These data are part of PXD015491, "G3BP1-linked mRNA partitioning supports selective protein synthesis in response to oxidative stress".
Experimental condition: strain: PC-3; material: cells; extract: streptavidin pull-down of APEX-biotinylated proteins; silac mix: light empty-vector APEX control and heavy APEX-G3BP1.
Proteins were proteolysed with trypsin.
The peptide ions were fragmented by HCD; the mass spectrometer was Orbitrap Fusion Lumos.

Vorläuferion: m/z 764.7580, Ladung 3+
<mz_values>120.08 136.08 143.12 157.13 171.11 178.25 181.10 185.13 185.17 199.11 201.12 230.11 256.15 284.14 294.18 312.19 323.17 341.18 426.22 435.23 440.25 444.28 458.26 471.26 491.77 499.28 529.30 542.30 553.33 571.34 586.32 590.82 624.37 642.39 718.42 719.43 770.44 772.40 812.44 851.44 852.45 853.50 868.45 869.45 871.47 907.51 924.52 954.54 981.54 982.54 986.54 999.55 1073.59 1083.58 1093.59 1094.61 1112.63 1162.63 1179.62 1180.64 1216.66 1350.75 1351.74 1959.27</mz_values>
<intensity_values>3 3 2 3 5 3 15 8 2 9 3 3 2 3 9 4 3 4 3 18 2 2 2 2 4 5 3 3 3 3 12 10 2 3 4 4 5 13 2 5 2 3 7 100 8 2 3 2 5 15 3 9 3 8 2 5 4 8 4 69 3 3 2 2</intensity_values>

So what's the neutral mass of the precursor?
By the relation M = (m/z − 1.00728) × 3, M is 2291.252 Da.

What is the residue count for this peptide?
Its length is 23 residues.

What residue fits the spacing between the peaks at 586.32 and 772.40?
A gap of 186.08 fits tryptophan (W), residue mass 186.08.

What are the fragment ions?
m/z 143.12: internal VA-CO
m/z 157.13: a2
m/z 171.11: internal VA
m/z 181.10: internal PT-H2O
m/z 185.13: b2
m/z 199.11: internal PT
m/z 201.12: internal SI
m/z 230.11: internal QT
m/z 256.15: internal PW-CO
m/z 284.14: internal PW
m/z 294.18: internal IPT-H2O
m/z 312.19: internal IPT
m/z 341.18: b4-H2O
m/z 426.22: y8-H2O++
m/z 435.23: y8++
m/z 491.77: y9++
m/z 499.28: y5
m/z 542.30: y10++
m/z 553.33: b6-H2O
m/z 571.34: b6
m/z 586.32: y6
m/z 590.82: y11++
m/z 624.37: b7-H2O
m/z 642.39: b7
m/z 770.44: b8
m/z 772.40: y7
m/z 851.44: y8-H2O
m/z 852.45: y17-H2O++
m/z 869.45: y8
m/z 924.52: b10-H2O
m/z 981.54: b11-H2O
m/z 982.54: y9
m/z 999.55: b11
m/z 1083.58: y10
m/z 1094.61: b12-H2O
m/z 1112.63: b12
m/z 1162.63: y11-H2O
m/z 1180.64: y11
m/z 1350.75: y13

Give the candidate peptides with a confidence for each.
- IASSIVAQTAGIPTLPWSGSGLR[Label:13C(6)15N(4)] (prob. 0.95)

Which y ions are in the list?
y5, y6, y7, y8, y9, y10, y11 and y13.